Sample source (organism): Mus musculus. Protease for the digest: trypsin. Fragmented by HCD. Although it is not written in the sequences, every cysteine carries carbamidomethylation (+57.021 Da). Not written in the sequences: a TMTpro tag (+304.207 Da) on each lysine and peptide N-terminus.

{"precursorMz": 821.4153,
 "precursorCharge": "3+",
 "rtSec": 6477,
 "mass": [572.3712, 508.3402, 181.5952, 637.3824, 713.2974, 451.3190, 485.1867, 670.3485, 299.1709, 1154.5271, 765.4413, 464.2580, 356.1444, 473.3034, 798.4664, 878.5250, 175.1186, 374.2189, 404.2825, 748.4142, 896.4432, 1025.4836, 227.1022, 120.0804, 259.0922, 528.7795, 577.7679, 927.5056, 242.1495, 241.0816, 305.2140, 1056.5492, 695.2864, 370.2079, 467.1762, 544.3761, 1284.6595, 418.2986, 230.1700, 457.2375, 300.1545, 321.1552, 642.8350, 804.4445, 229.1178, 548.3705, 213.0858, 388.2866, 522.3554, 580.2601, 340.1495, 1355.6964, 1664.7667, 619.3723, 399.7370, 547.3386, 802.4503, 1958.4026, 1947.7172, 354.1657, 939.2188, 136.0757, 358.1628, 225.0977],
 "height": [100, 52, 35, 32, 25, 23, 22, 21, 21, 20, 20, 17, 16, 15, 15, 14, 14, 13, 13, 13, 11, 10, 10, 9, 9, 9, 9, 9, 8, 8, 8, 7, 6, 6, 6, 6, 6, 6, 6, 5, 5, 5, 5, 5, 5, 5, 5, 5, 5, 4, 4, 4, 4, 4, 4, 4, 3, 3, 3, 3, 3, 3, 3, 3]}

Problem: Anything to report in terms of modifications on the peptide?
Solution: Yes, report phosphorylation on S2.

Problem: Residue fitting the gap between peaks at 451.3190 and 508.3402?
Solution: The step is 57.0212; glycine (G) has residue mass 57.0215 and matches it.

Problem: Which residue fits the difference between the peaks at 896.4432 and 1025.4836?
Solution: It works out to 129.0404, which fits glutamate (E) (residue mass 129.0426).

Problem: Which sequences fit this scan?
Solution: VS[Phospho]VPEEELDAMLQEGK [0.99]

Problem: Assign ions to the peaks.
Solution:
451.3190 y1+
508.3402 y2+
637.3824 y3+
765.4413 y4+
878.5250 y5+
404.2825 b1+
670.3485 b3+
896.4432 b5+
1025.4836 b6+
1154.5271 b7+
619.3723 y3-H2O+
748.4142 y4-NH3+
374.2189 y4-H2O++
473.3034 b2-H3PO4+
572.3712 b3-H3PO4+
798.4664 b5-H3PO4+
927.5056 b6-H3PO4+
1056.5492 b7-H3PO4+
1284.6595 b9-H3PO4+
1355.6964 b10-H3PO4+
227.1022 internal PE
229.1178 internal LD
241.0816 internal EE-H2O
242.1495 internal LQ
259.0922 internal EE
300.1545 internal LDA
340.1495 internal ELD-H2O
356.1444 internal PEE
358.1628 internal ELD
485.1867 internal PEEE
713.2974 internal PEEELD
305.2140 whole tag

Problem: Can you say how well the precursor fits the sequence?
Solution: -2.8 ppm, based on a calculated m/z of 821.4176.

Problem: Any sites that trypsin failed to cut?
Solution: No.

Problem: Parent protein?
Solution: Myosin regulatory light chain 2, atrial isoform (Myl7, Q9QVP4), residues 67 to 82.

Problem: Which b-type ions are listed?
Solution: b1, b3, b5, b6 and b7.